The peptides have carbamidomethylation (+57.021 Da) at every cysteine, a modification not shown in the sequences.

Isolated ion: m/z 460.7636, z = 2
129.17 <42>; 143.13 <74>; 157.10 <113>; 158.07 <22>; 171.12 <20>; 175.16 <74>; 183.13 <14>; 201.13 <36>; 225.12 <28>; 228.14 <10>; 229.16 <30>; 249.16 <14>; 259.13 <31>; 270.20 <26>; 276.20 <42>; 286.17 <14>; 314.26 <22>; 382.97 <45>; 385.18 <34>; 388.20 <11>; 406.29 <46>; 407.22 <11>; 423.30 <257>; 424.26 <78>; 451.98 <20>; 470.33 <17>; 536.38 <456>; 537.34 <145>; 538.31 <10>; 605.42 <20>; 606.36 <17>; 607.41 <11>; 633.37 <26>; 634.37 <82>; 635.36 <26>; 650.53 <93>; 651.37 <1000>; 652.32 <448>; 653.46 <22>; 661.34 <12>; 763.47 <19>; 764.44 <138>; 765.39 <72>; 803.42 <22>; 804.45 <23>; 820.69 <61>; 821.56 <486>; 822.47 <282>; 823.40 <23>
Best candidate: (+42.01)-NLLLSYR
Probability: 85%
Competing matches: none of these (confidence 15%)
Mods: acetylation on the N-terminus | Calculated monoisotopic mass: 919.5127 Da | Precursor error: -0.1 ppm | Share of listed intensity explained: 45% | Neutral mass: 919.513 Da | Residues whose order the peaks leave open: L3-Y6
Peak annotations:
129.17	a1
157.10	b1
175.16	y1
270.20	b2
451.98	prec-H2O^2
633.37	y5-H2O
634.37	y5-NH3
635.36	y5-NH3 isotope
651.37	y5
652.32	y5 isotope
764.44	y6
765.39	y6 isotope

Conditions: The sample material stems from Homo sapiens. Sample conditions: strain: HEK293T; material: cells; treatment: biotin; extract: streptavidin pull-down of biotinylated proteins. The protease here was trypsin. Mass spectrometer: Orbitrap Fusion. Fragmentation method: HCD. Fragment m/z values are accurate only to about 0.5.